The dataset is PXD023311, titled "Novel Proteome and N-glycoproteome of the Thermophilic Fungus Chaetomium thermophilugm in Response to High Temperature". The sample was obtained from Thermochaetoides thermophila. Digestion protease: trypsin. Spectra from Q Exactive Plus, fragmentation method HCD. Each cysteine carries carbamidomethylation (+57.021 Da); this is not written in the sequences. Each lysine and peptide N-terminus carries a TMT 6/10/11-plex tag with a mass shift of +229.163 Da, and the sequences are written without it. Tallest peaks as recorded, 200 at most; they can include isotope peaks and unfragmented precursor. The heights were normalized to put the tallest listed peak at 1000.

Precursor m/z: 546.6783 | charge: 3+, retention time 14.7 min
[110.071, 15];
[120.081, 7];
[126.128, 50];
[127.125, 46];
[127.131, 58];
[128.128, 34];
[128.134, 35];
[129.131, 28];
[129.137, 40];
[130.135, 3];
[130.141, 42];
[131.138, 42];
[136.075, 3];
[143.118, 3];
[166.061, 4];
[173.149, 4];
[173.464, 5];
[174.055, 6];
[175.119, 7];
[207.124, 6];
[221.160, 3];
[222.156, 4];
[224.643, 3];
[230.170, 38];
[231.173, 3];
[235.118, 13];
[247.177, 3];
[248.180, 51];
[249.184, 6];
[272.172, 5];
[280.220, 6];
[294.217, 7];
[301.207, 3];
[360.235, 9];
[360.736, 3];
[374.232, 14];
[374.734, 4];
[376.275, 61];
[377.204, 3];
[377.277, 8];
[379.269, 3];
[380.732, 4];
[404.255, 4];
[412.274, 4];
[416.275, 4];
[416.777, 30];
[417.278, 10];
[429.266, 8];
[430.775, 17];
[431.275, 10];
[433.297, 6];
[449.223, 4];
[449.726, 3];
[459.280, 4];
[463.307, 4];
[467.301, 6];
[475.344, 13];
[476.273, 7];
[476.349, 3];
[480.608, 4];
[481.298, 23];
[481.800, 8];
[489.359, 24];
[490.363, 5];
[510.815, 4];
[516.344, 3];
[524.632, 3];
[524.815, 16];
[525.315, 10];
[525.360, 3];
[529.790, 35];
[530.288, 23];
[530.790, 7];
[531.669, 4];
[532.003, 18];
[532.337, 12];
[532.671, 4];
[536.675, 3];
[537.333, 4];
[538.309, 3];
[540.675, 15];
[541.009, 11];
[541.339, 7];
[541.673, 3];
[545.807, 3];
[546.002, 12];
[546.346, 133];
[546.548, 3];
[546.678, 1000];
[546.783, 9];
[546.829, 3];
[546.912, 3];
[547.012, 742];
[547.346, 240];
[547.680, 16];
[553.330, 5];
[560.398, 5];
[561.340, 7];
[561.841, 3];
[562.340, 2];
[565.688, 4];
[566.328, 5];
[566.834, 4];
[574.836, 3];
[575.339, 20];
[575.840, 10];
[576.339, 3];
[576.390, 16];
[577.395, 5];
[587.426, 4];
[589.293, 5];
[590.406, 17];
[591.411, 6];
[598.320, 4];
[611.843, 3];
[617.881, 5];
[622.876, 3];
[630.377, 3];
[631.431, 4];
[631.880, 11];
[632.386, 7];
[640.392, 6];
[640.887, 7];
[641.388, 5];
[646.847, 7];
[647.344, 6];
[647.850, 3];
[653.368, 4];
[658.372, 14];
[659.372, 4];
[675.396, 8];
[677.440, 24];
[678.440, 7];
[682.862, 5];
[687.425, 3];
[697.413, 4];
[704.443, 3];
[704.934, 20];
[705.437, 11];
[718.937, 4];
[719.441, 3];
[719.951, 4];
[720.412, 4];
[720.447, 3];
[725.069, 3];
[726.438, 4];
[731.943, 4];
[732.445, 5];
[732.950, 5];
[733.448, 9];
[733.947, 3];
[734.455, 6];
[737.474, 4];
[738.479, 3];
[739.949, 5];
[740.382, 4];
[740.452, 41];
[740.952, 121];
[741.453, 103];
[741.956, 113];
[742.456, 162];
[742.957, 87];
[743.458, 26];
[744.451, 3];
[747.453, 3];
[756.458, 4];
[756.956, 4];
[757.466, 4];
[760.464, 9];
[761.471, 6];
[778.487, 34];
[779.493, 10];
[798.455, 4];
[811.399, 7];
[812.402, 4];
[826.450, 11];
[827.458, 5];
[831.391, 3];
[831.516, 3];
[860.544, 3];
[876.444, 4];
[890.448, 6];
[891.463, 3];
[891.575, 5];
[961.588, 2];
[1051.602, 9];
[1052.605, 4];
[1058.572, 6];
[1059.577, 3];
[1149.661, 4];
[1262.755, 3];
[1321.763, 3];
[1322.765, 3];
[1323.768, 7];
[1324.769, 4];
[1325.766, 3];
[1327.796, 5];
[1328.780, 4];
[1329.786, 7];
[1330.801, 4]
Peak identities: 376.275: y1+ +K, 489.359: y2+ +I, 590.406: y3+ +T, 677.440: y4+ +S, 778.487: y5+ +T, 891.575: y6+ +I, 1051.602: y7+ +C, 587.426: b1+ +K, 294.217: b1++, 747.453: b2+ +C, 374.232: b2++, 860.544: b3+ +I, 430.775: b3++, 961.588: b4+ +T, 481.298: b4++, 524.815: b5++ +S, 1149.661: b6+ +T, 575.339: b6++, 1262.755: b7+ +I, 631.880: b7++, 566.328: b6-H2O++, 622.876: b7-H2O++, 540.675: p-H2O+++, 546.678: p+++, 230.170: cleaved tag, 126.128: reporter, 127.125: reporter, 127.131: reporter, 128.128: reporter, 128.134: reporter, 129.131: reporter, 129.137: reporter, 130.135: reporter, 130.141: reporter, 131.138: reporter, 231.173: cleaved tag 13C, 374.734: b2++ 13C, 377.277: y1+ 13C, 431.275: b3++ 13C, 481.800: b4++ 13C, 490.363: y2+ 13C, 525.315: b5++ 13C, 541.009: p-H2O+++ 13C, 541.339: p-H2O+++ 13C2, 541.673: p-H2O+++ 13C3, 566.834: b6-H2O++ 13C, 575.840: b6++ 13C, 576.339: b6++ 13C2, 591.411: y3+ 13C, 632.386: b7++ 13C, 678.440: y4+ 13C, 779.493: y5+ 13C, 1052.605: y7+ 13C
Peptide: KCITSTIK, probability 0.99
PTMs: only the fixed ones
Molecular formula: C64[13C]12H135N14[15N]3O19S
Intensity explained: 42%
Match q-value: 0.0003
Source protein: Mitochondrial import inner membrane translocase subunit (CTHT_0023640, G0S506)
Residues: 51-58
Observed mass: 1637.013 Da
Residues whose order the peaks leave open: none